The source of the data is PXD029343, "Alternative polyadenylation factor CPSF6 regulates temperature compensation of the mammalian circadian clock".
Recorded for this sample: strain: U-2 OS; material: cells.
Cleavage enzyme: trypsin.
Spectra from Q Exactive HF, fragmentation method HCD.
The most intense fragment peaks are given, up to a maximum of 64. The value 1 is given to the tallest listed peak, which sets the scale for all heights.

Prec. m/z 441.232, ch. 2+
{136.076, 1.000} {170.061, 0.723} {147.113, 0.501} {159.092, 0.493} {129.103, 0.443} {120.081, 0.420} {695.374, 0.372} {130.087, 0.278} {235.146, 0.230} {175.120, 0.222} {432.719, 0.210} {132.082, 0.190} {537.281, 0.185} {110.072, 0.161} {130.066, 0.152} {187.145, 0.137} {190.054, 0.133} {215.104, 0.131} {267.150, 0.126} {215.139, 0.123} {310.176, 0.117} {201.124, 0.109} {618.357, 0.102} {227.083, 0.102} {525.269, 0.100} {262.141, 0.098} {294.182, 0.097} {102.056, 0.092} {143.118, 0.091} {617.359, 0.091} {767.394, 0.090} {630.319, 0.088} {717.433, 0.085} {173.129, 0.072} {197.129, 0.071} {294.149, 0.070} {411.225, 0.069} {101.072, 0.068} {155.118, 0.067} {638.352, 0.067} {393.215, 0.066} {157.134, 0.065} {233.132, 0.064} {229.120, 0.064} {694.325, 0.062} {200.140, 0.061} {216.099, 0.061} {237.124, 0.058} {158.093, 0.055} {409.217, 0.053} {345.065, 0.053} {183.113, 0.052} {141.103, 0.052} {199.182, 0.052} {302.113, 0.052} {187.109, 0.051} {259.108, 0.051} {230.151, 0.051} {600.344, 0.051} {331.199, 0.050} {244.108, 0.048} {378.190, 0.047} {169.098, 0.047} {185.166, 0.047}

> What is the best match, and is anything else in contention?
WGINTYK
ID confidence: 99%

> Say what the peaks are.
129.103 [y1-H2O]; 130.087 [y1-NH3]; 136.076 [immonium Y]; 147.113 [y1]; 159.092 [immonium W]; 244.108 [b2]; 310.176 [y2]; 393.215 [y3-H2O]; 411.225 [y3]; 432.719 [parent-NH3++]; 525.269 [y4]; 638.352 [y5]; 695.374 [y6]

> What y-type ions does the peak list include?
y1, y2, y3, y4, y5 and y6.

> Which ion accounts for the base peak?
m/z 136.076 corresponds to immonium Y, i.e. the immonium ion of tyrosine.